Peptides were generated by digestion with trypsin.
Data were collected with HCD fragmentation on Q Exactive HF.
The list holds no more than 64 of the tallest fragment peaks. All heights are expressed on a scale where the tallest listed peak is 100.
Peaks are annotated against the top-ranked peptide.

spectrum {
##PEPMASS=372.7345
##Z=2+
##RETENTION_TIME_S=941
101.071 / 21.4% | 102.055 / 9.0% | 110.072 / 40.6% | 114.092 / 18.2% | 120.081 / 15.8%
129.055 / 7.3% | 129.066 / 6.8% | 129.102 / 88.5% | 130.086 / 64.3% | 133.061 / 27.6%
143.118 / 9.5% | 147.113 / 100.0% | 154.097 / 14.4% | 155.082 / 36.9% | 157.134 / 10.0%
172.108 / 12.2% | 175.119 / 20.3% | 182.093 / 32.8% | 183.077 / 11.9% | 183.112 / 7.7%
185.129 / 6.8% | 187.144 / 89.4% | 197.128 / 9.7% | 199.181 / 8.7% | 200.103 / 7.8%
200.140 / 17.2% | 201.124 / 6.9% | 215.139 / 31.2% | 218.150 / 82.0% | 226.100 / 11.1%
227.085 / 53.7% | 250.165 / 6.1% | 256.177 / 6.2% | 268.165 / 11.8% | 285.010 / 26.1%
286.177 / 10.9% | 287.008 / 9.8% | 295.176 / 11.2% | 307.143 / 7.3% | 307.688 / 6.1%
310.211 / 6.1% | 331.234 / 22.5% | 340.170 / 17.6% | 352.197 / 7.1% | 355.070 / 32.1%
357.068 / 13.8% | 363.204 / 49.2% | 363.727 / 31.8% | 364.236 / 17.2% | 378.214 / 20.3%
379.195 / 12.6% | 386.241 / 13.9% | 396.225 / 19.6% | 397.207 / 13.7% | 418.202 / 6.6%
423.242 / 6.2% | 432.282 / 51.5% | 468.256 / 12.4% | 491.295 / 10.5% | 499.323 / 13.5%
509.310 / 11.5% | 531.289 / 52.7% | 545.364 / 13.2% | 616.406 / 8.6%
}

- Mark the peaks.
  147.113 is y1 | 218.150 is y2 | 331.234 is y3 | 432.282 is y4 | 545.364 is y5 | 616.406 is y6 | 200.103 is b2 | 129.102 is y1-H2O | 130.086 is y1-NH3 | 200.140 is y2-H2O | 201.124 is y2-NH3 | 182.093 is b2-H2O | 183.077 is b2-NH3 | 295.176 is b3-H2O | 396.225 is b4-H2O | 397.207 is b4-NH3 | 509.310 is b5-H2O | 101.071 is a1 | 172.108 is a2 | 363.727 is prec-H2O^2 | 268.165 is internal-AIT-H2O | 286.177 is internal-AIT

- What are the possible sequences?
  1. QAITIAK (0.99)

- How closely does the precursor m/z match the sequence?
  Theoretical m/z 372.7343; mass error +0.4 ppm.

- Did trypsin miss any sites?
  Zero missed sites.

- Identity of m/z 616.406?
  It is y6 at m/z 616.406: the last 6 residues (AITIAK), charge 1+.

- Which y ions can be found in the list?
  y1, y2, y3, y4, y5 and y6.